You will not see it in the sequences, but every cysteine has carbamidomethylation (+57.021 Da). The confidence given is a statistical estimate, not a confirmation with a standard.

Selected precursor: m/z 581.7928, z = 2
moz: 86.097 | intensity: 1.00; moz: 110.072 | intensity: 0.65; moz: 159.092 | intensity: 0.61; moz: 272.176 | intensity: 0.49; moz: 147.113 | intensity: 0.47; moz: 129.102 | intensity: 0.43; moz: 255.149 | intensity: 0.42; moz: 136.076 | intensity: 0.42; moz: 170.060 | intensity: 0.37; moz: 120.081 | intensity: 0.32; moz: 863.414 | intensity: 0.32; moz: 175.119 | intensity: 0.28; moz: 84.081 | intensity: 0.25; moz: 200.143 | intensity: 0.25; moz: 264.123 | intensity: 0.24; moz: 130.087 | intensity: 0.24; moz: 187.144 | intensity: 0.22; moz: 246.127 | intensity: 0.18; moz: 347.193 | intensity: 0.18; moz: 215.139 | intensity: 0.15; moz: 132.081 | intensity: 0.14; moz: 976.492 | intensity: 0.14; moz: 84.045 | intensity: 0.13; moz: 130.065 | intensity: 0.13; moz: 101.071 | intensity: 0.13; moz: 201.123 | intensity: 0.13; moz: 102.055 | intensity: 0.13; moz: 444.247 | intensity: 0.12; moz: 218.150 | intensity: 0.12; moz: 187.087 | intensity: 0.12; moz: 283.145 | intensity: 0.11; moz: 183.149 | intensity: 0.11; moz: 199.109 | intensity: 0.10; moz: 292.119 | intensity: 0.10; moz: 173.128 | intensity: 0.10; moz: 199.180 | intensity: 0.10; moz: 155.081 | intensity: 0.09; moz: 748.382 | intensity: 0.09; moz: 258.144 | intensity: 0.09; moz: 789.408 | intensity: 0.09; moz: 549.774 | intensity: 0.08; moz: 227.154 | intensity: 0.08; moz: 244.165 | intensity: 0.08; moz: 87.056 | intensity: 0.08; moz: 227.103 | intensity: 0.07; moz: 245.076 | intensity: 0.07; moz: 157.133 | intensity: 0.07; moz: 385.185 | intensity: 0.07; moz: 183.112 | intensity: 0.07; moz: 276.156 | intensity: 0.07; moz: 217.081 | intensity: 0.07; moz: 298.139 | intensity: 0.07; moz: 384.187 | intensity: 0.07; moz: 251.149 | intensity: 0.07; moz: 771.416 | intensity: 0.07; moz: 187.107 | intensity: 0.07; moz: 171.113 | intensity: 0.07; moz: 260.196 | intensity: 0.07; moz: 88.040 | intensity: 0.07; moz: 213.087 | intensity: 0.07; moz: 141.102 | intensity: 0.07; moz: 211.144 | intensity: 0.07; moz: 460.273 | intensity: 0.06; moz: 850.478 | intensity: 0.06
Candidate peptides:
1) WLDSNSLAEK - 99%
Molecular formula: C51H79N13O18; Calculated mass: 1161.5666 Da; Bonds covered: 7 of 9; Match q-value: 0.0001; From protein: Heat shock protein 70 (CELE_F44E5.4, G5ECU5); Position in protein: 579-588; Residues whose order the peaks leave open: S4-S6
Ions assigned: 147.11: y1+; 276.16: y2+; 347.19: y3+; 460.27: y4+; 748.38: y7+; 863.41: y8+; 976.49: y9+; 129.10: y1-H2O+; 130.09: y1-NH3+; 258.14: y2-H2O+; 272.18: a2+; 84.05: imm. E-H2O; 84.08: imm. K-NH3; 86.10: imm. L/I; 87.06: imm. N; 88.04: imm. D; 102.06: imm. E; 159.09: imm. W

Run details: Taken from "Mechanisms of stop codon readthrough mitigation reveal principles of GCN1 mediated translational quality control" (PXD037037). The study covers Caenorhabditis elegans and Homo sapiens. The proteins had been digested by trypsin. The instrument in this experiment was Q Exactive HF; ions were fragmented by HCD.